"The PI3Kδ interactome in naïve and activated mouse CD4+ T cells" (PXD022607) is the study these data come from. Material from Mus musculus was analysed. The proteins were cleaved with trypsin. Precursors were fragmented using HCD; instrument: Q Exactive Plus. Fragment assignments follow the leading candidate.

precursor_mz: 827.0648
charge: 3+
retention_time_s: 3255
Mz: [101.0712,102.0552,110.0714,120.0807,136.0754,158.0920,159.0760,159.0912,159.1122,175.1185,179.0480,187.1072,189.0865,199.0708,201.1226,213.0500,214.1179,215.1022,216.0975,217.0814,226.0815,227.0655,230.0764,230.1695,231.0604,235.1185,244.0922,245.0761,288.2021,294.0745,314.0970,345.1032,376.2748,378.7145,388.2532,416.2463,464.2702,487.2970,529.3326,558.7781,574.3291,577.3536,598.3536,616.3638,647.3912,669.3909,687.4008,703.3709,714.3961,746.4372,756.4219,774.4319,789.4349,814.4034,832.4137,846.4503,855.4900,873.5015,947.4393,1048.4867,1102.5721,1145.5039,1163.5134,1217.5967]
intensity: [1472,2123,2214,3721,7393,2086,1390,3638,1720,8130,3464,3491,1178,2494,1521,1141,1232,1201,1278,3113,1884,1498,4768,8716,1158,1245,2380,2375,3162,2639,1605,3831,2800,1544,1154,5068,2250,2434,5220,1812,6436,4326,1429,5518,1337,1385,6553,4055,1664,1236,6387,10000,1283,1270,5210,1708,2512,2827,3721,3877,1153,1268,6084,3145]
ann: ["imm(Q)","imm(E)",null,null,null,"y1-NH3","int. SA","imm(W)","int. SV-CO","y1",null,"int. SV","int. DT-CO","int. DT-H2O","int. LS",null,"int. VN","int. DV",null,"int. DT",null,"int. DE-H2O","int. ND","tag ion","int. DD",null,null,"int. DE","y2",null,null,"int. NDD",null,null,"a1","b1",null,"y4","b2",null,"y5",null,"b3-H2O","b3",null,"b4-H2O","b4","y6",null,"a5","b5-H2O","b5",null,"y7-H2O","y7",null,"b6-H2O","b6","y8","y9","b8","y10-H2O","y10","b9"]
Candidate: [+229.1629]-WLSASVNDDVDTDEESAQLR
Match confidence: almost certain, 99%
Mods: a TMT 6/10/11-plex tag on the N-terminus | Theoretical neutral mass: 2478.1713 Da | Error: +0.5 ppm | Share of listed intensity explained: 76% | Bond coverage: 17 of 19 | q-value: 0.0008 | Protein match: DNA helicase B (Helb, Q6NVF4) | Organism: Mus musculus | Observed mass: 2478.173 Da